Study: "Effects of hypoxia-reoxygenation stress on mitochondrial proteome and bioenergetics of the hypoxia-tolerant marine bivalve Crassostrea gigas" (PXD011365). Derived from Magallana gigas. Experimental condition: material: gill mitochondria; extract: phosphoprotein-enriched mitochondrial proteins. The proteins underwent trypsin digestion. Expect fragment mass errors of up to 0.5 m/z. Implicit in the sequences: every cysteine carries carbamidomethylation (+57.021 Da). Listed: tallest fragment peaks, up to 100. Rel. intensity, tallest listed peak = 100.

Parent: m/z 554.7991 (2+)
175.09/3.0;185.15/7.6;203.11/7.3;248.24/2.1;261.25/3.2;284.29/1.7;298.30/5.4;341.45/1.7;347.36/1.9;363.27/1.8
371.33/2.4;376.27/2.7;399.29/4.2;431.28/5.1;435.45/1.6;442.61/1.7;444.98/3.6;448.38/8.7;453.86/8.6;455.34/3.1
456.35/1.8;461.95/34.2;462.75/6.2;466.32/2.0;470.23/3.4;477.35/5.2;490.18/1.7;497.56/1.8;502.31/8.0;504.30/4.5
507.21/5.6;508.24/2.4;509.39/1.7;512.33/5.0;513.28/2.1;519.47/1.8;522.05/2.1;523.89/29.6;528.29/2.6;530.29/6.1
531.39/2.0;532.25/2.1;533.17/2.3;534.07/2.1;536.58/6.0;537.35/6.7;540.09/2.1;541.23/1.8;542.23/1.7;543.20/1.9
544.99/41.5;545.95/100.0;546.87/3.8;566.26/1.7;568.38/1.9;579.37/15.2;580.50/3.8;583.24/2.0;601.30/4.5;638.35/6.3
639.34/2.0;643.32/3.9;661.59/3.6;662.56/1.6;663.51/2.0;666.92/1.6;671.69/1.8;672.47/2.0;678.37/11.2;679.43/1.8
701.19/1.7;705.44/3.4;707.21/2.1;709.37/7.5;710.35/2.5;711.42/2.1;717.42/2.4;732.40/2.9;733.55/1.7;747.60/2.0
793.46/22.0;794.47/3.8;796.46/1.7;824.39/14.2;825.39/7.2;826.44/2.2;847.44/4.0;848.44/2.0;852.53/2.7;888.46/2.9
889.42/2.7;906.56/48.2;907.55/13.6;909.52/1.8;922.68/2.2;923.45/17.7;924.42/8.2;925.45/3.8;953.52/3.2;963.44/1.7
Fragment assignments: 248.24 y2 +TK, 448.38 y4 +TV, 579.37 y5 +M, 678.37 y6 +V, 793.46 y7 +D, 906.56 y8 +L, 453.86 y8++, 203.11 b2 +TT, 530.29 b5 +LDV, 185.15 b2-H2O, 298.30 b3-H2O, 512.33 b5-H2O, 643.32 b6-H2O, 175.09 a2, 502.31 a5, 545.95 prec-H2O++, 513.28 b5-H2O isotope, 531.39 b5 isotope, 580.50 y5 isotope, 679.43 y6 isotope, 794.47 y7 isotope, 907.55 y8 isotope
Peptide call: TTLDVMTVTK (99%)
Modifications: none
Formula: C47H85N11O17S
Theoretical neutral mass: 1107.5846 Da
Matched intensity: 45%
Bond coverage: 6 of 9
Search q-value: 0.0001